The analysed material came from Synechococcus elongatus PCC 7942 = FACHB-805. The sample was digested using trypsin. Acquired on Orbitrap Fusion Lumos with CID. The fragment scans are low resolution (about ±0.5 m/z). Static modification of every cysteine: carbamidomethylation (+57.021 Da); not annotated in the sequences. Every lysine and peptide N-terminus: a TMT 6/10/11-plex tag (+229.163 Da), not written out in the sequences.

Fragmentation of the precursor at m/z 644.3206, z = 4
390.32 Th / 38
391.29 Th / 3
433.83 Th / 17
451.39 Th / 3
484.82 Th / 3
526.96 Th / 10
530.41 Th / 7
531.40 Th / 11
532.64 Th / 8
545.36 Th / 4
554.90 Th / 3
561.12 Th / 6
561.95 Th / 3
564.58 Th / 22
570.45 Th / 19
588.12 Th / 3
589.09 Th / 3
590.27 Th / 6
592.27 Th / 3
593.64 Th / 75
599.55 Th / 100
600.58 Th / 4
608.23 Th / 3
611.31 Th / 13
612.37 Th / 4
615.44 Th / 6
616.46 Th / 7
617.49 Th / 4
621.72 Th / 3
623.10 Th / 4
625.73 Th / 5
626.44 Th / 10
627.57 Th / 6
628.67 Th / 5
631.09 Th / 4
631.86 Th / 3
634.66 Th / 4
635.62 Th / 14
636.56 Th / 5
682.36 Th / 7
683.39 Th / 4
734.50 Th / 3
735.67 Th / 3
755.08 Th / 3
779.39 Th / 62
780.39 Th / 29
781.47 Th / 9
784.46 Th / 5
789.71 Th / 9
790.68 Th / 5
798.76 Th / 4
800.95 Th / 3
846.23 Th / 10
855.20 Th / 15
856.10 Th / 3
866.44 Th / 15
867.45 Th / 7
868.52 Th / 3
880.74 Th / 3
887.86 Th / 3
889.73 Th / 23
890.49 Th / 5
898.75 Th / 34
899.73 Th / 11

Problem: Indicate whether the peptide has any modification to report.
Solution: Modifications to report: none.

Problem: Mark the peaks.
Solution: 451.39 = y3+ +FER, 611.31 = y4+ +C, 682.36 = y5+ +A, 779.39 = y6+ +P, 390.32 = y6++, 866.44 = y7+ +S, 433.83 = y7++, 734.50 = b4+, 626.44 = b9++, 855.20 = b14++, 570.45 = b14+++, 898.75 = b15++ +S, 599.55 = b15+++, 789.71 = b13-H2O++, 846.23 = b14-H2O++, 889.73 = b15-H2O++, 612.37 = y4+ 13C, 683.39 = y5+ 13C, 780.39 = y6+ 13C, 867.45 = y7+ 13C

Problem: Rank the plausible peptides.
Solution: ILYDGADHHSIGSLSPACFER
Match confidence: confident
Also possible: none found

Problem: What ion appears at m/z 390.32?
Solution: That's y6++ at m/z 390.32, in other words the last 6 residues (PACFER), charge 2+.

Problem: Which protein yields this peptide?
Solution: Aminotransferase (Synpcc7942_2545, Q31K44), residues 208 to 228.